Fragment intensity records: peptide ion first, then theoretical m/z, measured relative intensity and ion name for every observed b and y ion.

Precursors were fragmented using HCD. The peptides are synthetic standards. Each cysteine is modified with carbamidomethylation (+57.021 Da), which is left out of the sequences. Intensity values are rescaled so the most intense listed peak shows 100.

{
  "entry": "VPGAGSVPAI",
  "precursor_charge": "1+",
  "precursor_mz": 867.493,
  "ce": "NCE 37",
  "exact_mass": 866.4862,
  "mass_to_charge": [197.128,203.139,254.150,300.192,325.187,382.208,399.260,469.241,568.309,768.425],
  "rel": [33,15,27,100,33,27,12,94,24,6],
  "assignment": ["b2+","y2+","b3+","y3+","b4+","b5+","y4+","b6+","b7+","y9+"]
}

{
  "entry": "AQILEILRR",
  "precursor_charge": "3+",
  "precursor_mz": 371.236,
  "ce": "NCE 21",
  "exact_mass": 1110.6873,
  "mass_to_charge": [175.119,200.103,279.198,343.719,400.261,456.803,520.832],
  "rel": [2,14,2,3,22,100,10],
  "assignment": ["y1+","b2+","y4++","y5++","y6++","y7++","y8++"]
}

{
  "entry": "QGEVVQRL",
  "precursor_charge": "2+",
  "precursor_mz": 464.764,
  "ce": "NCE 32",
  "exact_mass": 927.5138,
  "mass_to_charge": [132.102,186.087,258.169,288.203,307.703,315.130,399.217,414.198,416.262,515.330,614.398,743.441,800.462],
  "rel": [7,7,2,13,2,9,53,1,68,100,44,29,26],
  "assignment": ["y1+","b2+","y4++","y2+","y5++","b3+","b7++","b4+","y3+","y4+","y5+","y6+","y7+"]
}

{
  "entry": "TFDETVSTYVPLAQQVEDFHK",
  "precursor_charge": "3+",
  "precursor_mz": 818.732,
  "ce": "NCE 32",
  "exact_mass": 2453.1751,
  "mass_to_charge": [147.113,249.123,284.172,364.150,431.240,493.193,546.267,551.270,594.241,656.338,675.310,693.309,705.872,774.378,780.341,881.444,902.437,1030.495,1044.452,1101.532,1103.537,1214.616,1311.669,1410.738,1573.801,1674.849,1761.881],
  "rel": [11,24,9,25,14,9,9,4,6,51,22,5,8,16,2,14,9,11,2,17,4,3,100,10,4,2,2],
  "assignment": ["y1+","b2+","y2+","b3+","y3+","b4+","y4+","y9++","b5+","y11++","y5+","b6+","y12++","y6+","b7+","y15++","y7+","y8+","b9+","y9+","y19++","y10+","y11+","y12+","y13+","y14+","y15+"]
}

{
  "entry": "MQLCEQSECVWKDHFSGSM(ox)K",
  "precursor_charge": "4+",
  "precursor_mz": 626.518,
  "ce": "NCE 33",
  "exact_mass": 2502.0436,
  "mass_to_charge": [147.113,260.106,294.148,373.190,405.184,438.202,525.234,619.785,662.264,669.319,672.302,710.961,749.334,809.361,813.856,857.372,921.401,924.388,985.922,1052.483,1065.938,1238.562],
  "rel": [25,100,7,16,5,15,30,20,6,15,19,12,38,18,8,41,15,19,18,16,8,8],
  "assignment": ["y1+","b2+","y2+","b3+","y7++","y4+","y5+","y10++","b5+","y11++","y6+","y17+++","y12++","y7+","y13++","y14++","y15++","y8+","y16++","y9+","y17++","y10+"]
}

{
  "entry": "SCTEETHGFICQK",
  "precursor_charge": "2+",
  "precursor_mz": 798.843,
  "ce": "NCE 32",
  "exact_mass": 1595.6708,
  "mass_to_charge": [147.113,248.070,275.171,349.118,435.202,445.221,478.160,495.745,525.203,548.286,560.266,581.745,607.203,624.788,661.761,675.311,695.354,708.250,752.376,755.327,845.309,889.435,902.331,990.483,1049.399,1119.525,1162.483,1248.568,1322.514,1349.615,1450.573],
  "rel": [27,73,32,25,100,12,13,9,3,39,6,2,7,10,2,40,20,7,94,20,21,69,22,54,50,34,42,25,19,39,8],
  "assignment": ["y1+","b2+","y2+","b3+","y3+","y7++","b4+","y8++","b9++","y4+","y9++","b10++","b5+","y10++","b11++","y11++","y5+","b6+","y6+","y12++","b7+","y7+","b8+","y8+","b9+","y9+","b10+","y10+","b11+","y11+","b12+"]
}

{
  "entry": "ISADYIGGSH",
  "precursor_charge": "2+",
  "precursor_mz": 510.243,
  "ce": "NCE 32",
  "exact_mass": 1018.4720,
  "mass_to_charge": [156.077,201.123,243.109,300.130,357.152,387.187,470.236,550.251,633.299,748.326,819.363,906.395],
  "rel": [42,41,22,20,100,8,46,5,39,33,57,83],
  "assignment": ["y1+","b2+","y2+","y3+","y4+","b4+","y5+","b5+","y6+","y7+","y8+","y9+"]
}

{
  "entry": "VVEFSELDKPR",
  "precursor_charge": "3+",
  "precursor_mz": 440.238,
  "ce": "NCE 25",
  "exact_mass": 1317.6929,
  "mass_to_charge": [199.144,272.172,314.692,328.187,379.214,400.267,422.730,496.264,515.294,560.785,610.320,628.378,757.420,844.452,991.521],
  "rel": [19,6,2,1,2,9,12,27,9,100,42,8,4,14,3],
  "assignment": ["b2+","y2+","y5++","b3+","y6++","y3+","y7++","y8++","y4+","y9++","y10++","y5+","y6+","y7+","y8+"]
}

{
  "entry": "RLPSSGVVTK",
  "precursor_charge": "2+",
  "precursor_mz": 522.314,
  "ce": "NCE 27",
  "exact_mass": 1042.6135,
  "mass_to_charge": [147.113,248.160,270.192,347.229,349.203,398.737,449.261,503.319,541.309,590.351,598.331,697.399,774.436,796.468,887.520,897.515],
  "rel": [41,72,9,16,12,9,17,2,3,2,15,59,14,100,6,44],
  "assignment": ["y1+","y2+","b2+","y3+","b7++","b8++","b9++","y5+","b5+","y6+","b6+","b7+","y8+","b8+","y9+","b9+"]
}

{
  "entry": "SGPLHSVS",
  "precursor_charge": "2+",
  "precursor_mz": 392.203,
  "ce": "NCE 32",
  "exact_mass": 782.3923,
  "mass_to_charge": [106.050,145.061,205.118,242.114,246.632,290.148,320.177,348.687,429.209,492.257,542.293,579.289,639.346,678.357,696.367],
  "rel": [100,76,8,16,9,8,51,13,57,33,19,38,37,10,14],
  "assignment": ["y1+","b2+","y2+","b3+","b5++","b6++","y6++","y7++","y4+","b5+","y5+","b6+","y6+","b7+","y7+"]
}

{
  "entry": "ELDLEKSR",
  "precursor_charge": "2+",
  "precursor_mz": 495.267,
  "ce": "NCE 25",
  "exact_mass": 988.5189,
  "mass_to_charge": [175.119,243.134,262.151,316.690,358.161,374.203,390.246,430.745,471.245,519.289,600.288,632.373,747.400,815.415,860.484],
  "rel": [5,22,18,19,21,60,37,49,4,56,6,35,100,2,3],
  "assignment": ["y1+","b2+","y2+","y5++","b3+","y6++","y3+","y7++","b4+","y4+","b5+","y5+","y6+","b7+","y7+"]
}